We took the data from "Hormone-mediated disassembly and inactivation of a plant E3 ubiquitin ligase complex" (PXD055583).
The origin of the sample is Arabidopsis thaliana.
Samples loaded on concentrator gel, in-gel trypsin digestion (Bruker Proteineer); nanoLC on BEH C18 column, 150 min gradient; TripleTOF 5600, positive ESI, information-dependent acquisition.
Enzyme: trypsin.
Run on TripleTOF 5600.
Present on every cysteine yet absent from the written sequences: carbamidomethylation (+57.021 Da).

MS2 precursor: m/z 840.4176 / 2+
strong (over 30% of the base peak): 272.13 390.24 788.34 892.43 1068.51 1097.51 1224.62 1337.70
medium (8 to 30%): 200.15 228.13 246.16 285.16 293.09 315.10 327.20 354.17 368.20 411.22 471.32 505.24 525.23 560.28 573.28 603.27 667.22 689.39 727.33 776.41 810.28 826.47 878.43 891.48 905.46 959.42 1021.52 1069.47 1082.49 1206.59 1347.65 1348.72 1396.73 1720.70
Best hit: AEAALGVYETAVDSGVK 90%
Mods: none
Theoretical neutral mass: 1678.8414 Da
Bonds covered: 6 of 16
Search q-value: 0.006
Precursor neutral mass: 1678.821 Da
Fragment annotation: y4 = 390.24, y8 = 776.41, y9 = 905.46, y10 = 1068.51, y12-H2O = 1206.59, y12 = 1224.62, y13 = 1337.70